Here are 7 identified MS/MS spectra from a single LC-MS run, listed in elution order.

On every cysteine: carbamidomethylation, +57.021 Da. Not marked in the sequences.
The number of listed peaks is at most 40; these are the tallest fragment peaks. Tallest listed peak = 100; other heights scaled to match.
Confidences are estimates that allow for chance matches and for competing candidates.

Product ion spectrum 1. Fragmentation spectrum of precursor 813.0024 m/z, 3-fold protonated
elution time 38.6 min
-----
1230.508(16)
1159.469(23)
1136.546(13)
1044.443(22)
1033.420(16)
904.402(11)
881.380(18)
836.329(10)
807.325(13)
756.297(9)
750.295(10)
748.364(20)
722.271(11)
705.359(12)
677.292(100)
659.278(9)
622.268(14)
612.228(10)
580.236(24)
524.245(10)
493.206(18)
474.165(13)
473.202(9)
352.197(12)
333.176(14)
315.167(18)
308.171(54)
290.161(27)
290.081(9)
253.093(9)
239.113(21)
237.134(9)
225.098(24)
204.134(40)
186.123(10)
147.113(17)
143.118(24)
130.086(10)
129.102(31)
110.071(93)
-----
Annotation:
| m/z | ion |
|---|---|
| 677.292 | y_6 |
| 110.071 | Imm-H |
| 308.171 | b_3 |
| 204.134 | y_2 |
| 129.102 | y_1-18 |
| 290.161 | b_3-18 |
| 580.236 | y_5 |
| 143.118 | a_2 |
| 225.098 | int(HS) |
| 1159.469 | y_10 |
| 1044.443 | y_9 |
| 315.167 | y_3-18 |
| 493.206 | y_4 |
| 881.380 | y_8 |
| 147.113 | y_1 |
| 1230.508 | y_11 |
| 333.176 | y_3 |
| 474.165 | int(PSCE) |
| 807.325 | b_14^2+ |
| 130.086 | y_1-17 |
| 186.123 | y_2-18 |
| 524.245 | b_5 |
| 756.297 | y_19^3+ |
| 659.278 | y_6-18 |
| 290.081 | int(CE) |
| 237.134 | int(VH) |
| 253.093 | int(HD) |
Plausible peptides: {"AVHSEFM(+15.99)HDHADYGFPSCEGK": "secure"}
Precursor error: -1.9 ppm; Share of listed intensity explained: 80%; Cleavages seen: 14 of 20

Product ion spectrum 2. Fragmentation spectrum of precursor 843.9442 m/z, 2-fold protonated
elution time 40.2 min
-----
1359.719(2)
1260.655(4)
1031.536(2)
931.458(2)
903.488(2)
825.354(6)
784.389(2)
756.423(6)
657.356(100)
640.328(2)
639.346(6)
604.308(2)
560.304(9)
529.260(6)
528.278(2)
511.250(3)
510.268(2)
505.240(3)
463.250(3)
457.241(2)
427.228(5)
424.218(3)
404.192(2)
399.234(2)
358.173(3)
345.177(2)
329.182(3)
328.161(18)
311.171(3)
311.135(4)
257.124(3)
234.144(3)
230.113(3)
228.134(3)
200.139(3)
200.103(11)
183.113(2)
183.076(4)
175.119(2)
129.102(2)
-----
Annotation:
| m/z | ion |
|---|---|
| 657.356 | y_6 |
| 328.161 | b_3 |
| 200.103 | b_2 |
| 560.304 | y_5 |
| 639.346 | y_6-18 |
| 756.423 | y_7 |
| 427.228 | b_4 |
| 1260.655 | y_11 |
| 183.076 | b_2-17 |
| 311.135 | b_3-17 |
| 200.139 | int(QV-28) |
| 424.218 | int(PPTQ) |
| 230.113 | int(TQ) |
| 228.134 | int(QV) |
| 311.171 | int(QVT-18) |
| 257.124 | int(QQ) |
| 511.250 | b_5-17 |
| 358.173 | int(TQQ) |
| 329.182 | int(QVT) |
| 234.144 | y_2 |
| 505.240 | int(TQQF) |
| 463.250 | y_4 |
| 528.278 | b_5 |
| 1359.719 | y_12 |
| 345.177 | y_3-17 |
| 903.488 | y_8 |
| 784.389 | b_7 |
| 399.234 | a_4 |
| 404.192 | int(QQF) |
| 931.458 | b_8 |
| 640.328 | y_6-17 |
| 457.241 | int(QQVT) |
| 510.268 | b_5-18 |
| 129.102 | y_1-18 |
Plausible peptides: {"AQQVTQQFVPPTQSK": "secure"}
Precursor error: +0.1 ppm; Share of listed intensity explained: 92%; Cleavages seen: 10 of 14

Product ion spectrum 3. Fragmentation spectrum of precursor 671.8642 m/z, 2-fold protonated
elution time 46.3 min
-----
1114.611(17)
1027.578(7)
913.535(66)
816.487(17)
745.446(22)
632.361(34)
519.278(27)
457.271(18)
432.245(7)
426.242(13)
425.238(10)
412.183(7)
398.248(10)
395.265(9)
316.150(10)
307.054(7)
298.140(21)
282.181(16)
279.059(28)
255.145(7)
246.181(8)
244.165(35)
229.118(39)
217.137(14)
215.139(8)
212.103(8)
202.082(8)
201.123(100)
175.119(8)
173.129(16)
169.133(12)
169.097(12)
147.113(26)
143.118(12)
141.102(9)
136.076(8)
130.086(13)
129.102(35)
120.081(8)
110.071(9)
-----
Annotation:
| m/z | ion |
|---|---|
| 201.123 | a_2 |
| 913.535 | y_9 |
| 229.118 | b_2 |
| 244.165 | y_2 |
| 129.102 | y_1-18 |
| 632.361 | y_6 |
| 519.278 | y_5 |
| 147.113 | y_1 |
| 745.446 | y_7 |
| 298.140 | b_3-18 |
| 457.271 | y_9^2+ |
| 1114.611 | y_11 |
| 816.487 | y_8 |
| 282.181 | int(PAI) |
| 130.086 | y_1-17 |
| 169.097 | int(PA) |
| 316.150 | b_3 |
| 395.265 | int(PAII) |
| 141.102 | int(PA-28) |
| 212.103 | int(NP) |
| 202.082 | int(SN) |
| 412.183 | b_4-18 |
| 1027.578 | y_10 |
| 432.245 | y_4 |
Plausible peptides: {"DLSNPAIISSTPK": "secure"}
Precursor error: -0.1 ppm; Share of listed intensity explained: 76%; Cleavages seen: 10 of 12

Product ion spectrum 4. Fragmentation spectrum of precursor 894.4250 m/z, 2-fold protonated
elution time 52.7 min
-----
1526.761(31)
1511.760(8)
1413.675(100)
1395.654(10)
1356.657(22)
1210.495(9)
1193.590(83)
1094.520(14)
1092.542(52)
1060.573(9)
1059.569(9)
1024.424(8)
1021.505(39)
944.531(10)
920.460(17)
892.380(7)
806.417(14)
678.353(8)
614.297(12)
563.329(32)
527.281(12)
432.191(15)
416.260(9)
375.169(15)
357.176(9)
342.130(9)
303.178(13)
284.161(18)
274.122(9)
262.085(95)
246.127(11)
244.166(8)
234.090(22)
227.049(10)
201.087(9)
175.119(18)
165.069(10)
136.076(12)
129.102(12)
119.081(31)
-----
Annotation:
| m/z | ion |
|---|---|
| 1413.675 | y_12 |
| 262.085 | b_2 |
| 1193.590 | y_10 |
| 1092.542 | y_9 |
| 1021.505 | y_8 |
| 563.329 | y_4 |
| 1526.761 | y_13 |
| 1356.657 | y_11 |
| 234.090 | a_2 |
| 175.119 | y_1 |
| 920.460 | y_7 |
| 432.191 | b_4 |
| 375.169 | b_3 |
| 806.417 | y_6 |
| 303.178 | y_2 |
| 136.076 | Imm-Y |
| 246.127 | int(CI-28) |
| 1395.654 | y_12-18 |
| 416.260 | y_3 |
| 274.122 | int(CI) |
| 678.353 | y_5 |
Plausible peptides: {"TCIGYTATNQDFIQR": "secure"}
Precursor error: +2.6 ppm; Share of listed intensity explained: 75%; Cleavages seen: 13 of 14

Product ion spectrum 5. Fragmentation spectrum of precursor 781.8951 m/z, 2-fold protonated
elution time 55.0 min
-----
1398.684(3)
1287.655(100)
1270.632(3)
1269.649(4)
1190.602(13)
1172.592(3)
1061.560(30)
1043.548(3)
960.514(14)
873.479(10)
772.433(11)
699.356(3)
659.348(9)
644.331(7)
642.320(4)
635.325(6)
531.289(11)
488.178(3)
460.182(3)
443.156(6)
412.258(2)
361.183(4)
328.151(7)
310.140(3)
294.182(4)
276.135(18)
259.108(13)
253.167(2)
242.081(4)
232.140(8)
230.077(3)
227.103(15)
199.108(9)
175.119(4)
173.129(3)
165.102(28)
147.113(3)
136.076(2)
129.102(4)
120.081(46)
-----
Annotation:
| m/z | ion |
|---|---|
| 1287.655 | y_12 |
| 120.081 | Imm-F |
| 1061.560 | y_10 |
| 276.135 | b_2 |
| 227.103 | int(PE) |
| 960.514 | y_9 |
| 1190.602 | y_11 |
| 259.108 | b_2-17 |
| 531.289 | y_5 |
| 772.433 | y_7 |
| 873.479 | y_8 |
| 199.108 | int(PE-28) |
| 659.348 | y_6 |
| 232.140 | y_2 |
| 328.151 | int(PET) |
| 644.331 | y_12^2+ |
| 635.325 | y_12-18^2+ |
| 175.119 | y_1 |
| 642.320 | y_6-17 |
| 1269.649 | y_12-18 |
| 361.183 | y_3 |
| 1172.592 | y_11-18 |
| 699.356 | y_13-18^2+ |
| 1270.632 | y_12-17 |
| 1398.684 | y_13-17 |
| 310.140 | int(PET-18) |
| 1043.548 | y_10-18 |
| 412.258 | int(LQGL) |
Plausible peptides: {"FQPETSTLQGLEGR": "secure"}
Precursor error: +1.3 ppm; Share of listed intensity explained: 85%; Cleavages seen: 11 of 13

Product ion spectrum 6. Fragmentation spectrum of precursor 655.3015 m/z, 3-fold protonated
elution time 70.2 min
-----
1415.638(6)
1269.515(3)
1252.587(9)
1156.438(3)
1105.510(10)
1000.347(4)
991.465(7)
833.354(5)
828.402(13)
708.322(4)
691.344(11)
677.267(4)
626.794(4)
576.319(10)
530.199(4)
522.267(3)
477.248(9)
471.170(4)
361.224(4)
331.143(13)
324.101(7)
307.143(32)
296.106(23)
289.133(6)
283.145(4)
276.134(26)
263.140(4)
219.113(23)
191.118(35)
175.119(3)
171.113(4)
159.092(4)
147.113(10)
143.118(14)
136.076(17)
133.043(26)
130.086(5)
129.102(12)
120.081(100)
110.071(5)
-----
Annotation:
| m/z | ion |
|---|---|
| 120.081 | Imm-F |
| 191.118 | a_2 |
| 307.143 | y_2 |
| 133.043 | Imm-C(cam) |
| 276.134 | b_3 |
| 219.113 | b_2 |
| 296.106 | int(CY-28) |
| 136.076 | Imm-Y |
| 143.118 | int(GL-28) |
| 828.402 | y_7 |
| 331.143 | int(GLC) |
| 129.102 | y_1-18 |
| 691.344 | y_6 |
| 147.113 | y_1 |
| 576.319 | y_5 |
| 1105.510 | y_9 |
| 1252.587 | y_10 |
| 477.248 | y_4 |
| 324.101 | int(CY) |
| 991.465 | y_8 |
| 289.133 | y_2-18 |
| 1415.638 | y_11 |
| 130.086 | y_1-17 |
| 110.071 | Imm-H |
| 626.794 | y_10^2+ |
| 708.322 | y_11^2+ |
| 171.113 | int(GL) |
| 530.199 | int(NYHD) |
| 471.170 | int(CYF) |
Plausible peptides: {"FAGLCYFNYHDVGICK": "secure"}
Precursor error: +3.6 ppm; Share of listed intensity explained: 92%; Cleavages seen: 12 of 15

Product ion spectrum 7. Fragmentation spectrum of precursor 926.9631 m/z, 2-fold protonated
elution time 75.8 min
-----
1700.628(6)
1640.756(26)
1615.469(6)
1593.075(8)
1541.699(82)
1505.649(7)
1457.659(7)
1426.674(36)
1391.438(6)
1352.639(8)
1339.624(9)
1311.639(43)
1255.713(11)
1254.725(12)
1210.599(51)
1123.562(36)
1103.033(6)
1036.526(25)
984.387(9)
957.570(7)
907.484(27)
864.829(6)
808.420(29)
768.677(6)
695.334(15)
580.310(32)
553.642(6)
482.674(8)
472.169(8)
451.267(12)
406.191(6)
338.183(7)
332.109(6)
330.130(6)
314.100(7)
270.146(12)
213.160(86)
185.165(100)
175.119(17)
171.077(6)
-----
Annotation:
| m/z | ion |
|---|---|
| 185.165 | a_2 |
| 213.160 | b_2 |
| 1541.699 | y_13 |
| 1210.599 | y_10 |
| 1311.639 | y_11 |
| 1426.674 | y_12 |
| 1123.562 | y_9 |
| 580.310 | y_4 |
| 808.420 | y_6 |
| 907.484 | y_7 |
| 1640.756 | y_14 |
| 1036.526 | y_8 |
| 175.119 | y_1 |
| 695.334 | y_5 |
| 451.267 | y_3 |
| 314.100 | int(DDT-18) |
| 338.183 | y_2 |
| 332.109 | int(DDT) |
| 330.130 | int(VDD) |
Plausible peptides: {"VLVDDTSSEVLDELYR": "secure"}
Precursor error: +0.8 ppm; Share of listed intensity explained: 80%; Cleavages seen: 14 of 15

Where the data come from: In terms of species, the sample is from Homo sapiens. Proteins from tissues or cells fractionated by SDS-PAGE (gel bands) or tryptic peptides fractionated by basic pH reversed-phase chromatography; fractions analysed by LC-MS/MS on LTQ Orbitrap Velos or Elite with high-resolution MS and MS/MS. The sample: clinical group: histologically normal; time: adult; material: B cells; extract: basic reversed-phase peptide fractionation; method: basic reversed-phase fractionation, LTQ Orbitrap Elite; fraction: 06. The peptide ions were fragmented by HCD.